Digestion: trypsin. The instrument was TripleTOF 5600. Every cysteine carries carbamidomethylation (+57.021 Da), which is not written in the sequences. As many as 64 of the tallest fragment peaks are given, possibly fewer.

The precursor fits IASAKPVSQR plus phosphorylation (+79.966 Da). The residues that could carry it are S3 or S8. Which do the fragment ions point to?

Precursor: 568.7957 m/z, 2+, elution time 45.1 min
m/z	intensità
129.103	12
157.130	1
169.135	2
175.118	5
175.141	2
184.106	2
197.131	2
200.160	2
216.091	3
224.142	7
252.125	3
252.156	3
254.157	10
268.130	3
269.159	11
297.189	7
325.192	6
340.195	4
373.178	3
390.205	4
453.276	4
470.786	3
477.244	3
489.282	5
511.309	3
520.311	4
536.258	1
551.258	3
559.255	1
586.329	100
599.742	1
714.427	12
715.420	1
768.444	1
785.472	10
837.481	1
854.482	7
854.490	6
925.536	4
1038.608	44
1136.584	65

The site that agrees with y5 at 586.329, y6 at 714.427 and y7 at 785.472 is S3 and not S8. The answer is S3, corresponding to IAS[Phospho]AKPVSQR.

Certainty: confident
Fragment ions: 175.12 y1; 297.19 AKP internal; 325.19 b4-H3PO4; 373.18 y3-NH3; 390.21 y3; 453.28 b5-H3PO4; 489.28 y4; 551.26 b5; 586.33 y5; 714.43 y6; 768.44 y7-NH3; 785.47 y7; 854.48 y8-H3PO4; 925.54 y9-H3PO4; 1136.58 p